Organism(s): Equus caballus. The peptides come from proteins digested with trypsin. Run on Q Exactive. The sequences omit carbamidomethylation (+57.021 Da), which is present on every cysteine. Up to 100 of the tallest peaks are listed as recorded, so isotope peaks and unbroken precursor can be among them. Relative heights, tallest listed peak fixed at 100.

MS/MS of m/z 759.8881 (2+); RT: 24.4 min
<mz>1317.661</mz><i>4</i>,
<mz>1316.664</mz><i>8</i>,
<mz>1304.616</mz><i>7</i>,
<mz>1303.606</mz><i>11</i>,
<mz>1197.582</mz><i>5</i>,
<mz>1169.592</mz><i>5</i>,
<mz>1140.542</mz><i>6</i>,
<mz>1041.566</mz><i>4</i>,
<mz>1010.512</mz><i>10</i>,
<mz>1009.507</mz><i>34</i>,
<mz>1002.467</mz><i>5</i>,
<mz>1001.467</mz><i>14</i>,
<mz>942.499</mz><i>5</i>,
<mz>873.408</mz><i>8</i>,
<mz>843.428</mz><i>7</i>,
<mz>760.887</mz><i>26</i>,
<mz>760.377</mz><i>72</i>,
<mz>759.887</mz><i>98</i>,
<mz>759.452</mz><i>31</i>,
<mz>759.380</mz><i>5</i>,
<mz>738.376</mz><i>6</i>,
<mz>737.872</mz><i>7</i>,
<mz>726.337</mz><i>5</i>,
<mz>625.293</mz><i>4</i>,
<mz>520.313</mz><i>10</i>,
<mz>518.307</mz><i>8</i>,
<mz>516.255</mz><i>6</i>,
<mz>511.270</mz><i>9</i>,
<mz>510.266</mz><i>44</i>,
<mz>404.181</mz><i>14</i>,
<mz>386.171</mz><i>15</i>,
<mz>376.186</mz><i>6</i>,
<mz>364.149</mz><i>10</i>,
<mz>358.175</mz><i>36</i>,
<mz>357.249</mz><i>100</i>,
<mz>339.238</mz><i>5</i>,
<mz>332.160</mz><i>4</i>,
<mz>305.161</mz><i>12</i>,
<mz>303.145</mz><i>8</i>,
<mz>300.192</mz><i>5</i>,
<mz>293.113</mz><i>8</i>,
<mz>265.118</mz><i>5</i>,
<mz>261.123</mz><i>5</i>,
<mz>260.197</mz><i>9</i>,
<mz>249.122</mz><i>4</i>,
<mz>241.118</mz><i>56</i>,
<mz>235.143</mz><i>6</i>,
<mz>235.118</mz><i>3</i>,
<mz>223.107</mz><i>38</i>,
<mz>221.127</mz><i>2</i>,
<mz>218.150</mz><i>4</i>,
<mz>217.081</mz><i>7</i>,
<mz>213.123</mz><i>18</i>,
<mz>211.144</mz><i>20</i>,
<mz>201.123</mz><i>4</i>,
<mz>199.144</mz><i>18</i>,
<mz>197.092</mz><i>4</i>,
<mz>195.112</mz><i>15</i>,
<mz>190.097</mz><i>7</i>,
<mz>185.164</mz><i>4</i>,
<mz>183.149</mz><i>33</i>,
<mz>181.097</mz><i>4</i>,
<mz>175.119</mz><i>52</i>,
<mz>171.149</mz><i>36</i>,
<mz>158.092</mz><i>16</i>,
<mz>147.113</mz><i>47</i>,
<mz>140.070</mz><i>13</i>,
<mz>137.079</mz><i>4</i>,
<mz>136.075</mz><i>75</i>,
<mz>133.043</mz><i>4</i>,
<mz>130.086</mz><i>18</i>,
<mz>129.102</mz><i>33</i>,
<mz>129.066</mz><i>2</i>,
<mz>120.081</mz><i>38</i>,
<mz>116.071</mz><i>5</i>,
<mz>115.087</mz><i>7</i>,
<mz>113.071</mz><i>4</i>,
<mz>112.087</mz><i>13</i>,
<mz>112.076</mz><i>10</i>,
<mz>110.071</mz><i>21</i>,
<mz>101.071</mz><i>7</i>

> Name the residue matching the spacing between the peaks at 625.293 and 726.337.
Taking the difference yields 101.044, in agreement with threonine (T), residue mass 101.048.

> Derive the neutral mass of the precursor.
Taking the proton mass 1.00728 off the m/z and then multiplying by 2 gives 1517.762 Da.

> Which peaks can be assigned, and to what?
* 175.119 = y1
* 510.266 = y4
* 625.293 = y5
* 726.337 = y6
* 873.408 = y7
* 1001.467 = y8
* 199.144 = b2
* 518.307 = b4
* 1009.507 = b8
* 1197.582 = b10
* 158.092 = y1-NH3
* 305.161 = y2-NH3
* 1140.542 = y9-NH3
* 1303.606 = y10-NH3
* 171.149 = a2
* 1169.592 = a10
* 759.887 = precursor 2+
* 364.149 = int(FTD)
* 101.071 = imm(Q)
* 112.087 = imm(R-NH3)
* 120.081 = imm(F)
* 136.075 = imm(Y)
* 137.079 = imm(Y) 13C
* 511.270 = y4 13C
* 1002.467 = y8 13C
* 1010.512 = b8 13C
* 1304.616 = y10-NH3 13C

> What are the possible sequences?
VVYRQFTDSTFR
Chance of being right: 99%